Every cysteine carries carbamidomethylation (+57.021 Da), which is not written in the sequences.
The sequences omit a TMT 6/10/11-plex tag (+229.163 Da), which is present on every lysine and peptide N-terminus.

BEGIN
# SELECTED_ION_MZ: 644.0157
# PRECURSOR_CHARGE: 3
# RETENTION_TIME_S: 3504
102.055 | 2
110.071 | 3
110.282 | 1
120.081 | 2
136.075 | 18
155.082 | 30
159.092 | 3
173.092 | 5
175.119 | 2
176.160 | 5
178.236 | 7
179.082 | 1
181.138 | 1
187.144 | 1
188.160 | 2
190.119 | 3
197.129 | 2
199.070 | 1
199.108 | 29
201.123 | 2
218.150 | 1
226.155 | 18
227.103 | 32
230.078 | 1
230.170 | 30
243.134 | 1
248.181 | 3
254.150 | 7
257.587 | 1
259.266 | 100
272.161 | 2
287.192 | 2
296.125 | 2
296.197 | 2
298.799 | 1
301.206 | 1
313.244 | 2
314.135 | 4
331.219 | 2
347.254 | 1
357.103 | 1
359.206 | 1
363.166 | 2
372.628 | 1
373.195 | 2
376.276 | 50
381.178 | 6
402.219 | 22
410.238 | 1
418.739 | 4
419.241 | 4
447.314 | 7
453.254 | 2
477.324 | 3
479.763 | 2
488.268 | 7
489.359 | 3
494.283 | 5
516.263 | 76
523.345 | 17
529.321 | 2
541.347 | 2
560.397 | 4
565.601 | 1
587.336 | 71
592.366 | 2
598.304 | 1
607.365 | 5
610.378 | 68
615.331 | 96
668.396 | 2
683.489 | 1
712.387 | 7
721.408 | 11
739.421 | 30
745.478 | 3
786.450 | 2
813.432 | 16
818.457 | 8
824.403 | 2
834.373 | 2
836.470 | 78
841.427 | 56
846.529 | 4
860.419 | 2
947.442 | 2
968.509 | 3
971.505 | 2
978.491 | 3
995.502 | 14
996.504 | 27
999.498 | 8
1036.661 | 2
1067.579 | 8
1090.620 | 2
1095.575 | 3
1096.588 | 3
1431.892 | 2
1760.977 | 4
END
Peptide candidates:
#1 GDNVPEPGVPESFK	0.99
Calculated mass: 1929.0249 Da
Explained intensity: 71%
Bonds covered: 12 of 13
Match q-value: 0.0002
Protein match: DNA-directed RNA polymerase subunit beta (rpoB, P37870)
Residues: 1116-1129
Organism: Bacillus subtilis
Measured neutral mass: 1929.025 Da
Assigned peaks: 376.28 y1 +K, 523.35 y2 +F, 610.38 y3 +S, 739.42 y4 +E, 836.47 y5 +P, 418.74 y5(2+), 287.19 b1 +G, 402.22 b2 +D, 516.26 b3 +N, 615.33 b4 +V, 712.39 b5 +P, 841.43 b6 +E, 995.50 b8 +PG, 592.37 y3-H2O, 721.41 y4-H2O, 818.46 y5-H2O, 598.30 b4-NH3, 824.40 b6-NH3, 488.27 a3, 587.34 a4, 813.43 a6, 155.08 PG internal, 197.13 VP internal, 199.11 PE-CO internal, 227.10 PE internal, 230.08 DN internal, 254.15 PGV internal, 296.13 PES-H2O internal, 314.14 PES internal, 381.18 PEPG internal, 102.06 imm E, 120.08 imm F, 230.17 tag ion, 419.24 y5(2+) isotope

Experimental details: The material is from Bacillus subtilis PY79. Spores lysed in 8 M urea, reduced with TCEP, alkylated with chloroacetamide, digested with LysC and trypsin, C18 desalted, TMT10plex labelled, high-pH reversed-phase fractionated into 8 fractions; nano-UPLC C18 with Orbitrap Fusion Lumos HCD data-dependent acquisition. The sample: strain: PY79; material: mature spores; extract: high pH reversed-phase peptide fraction; fraction: 2. Proteolysis was carried out with trypsin.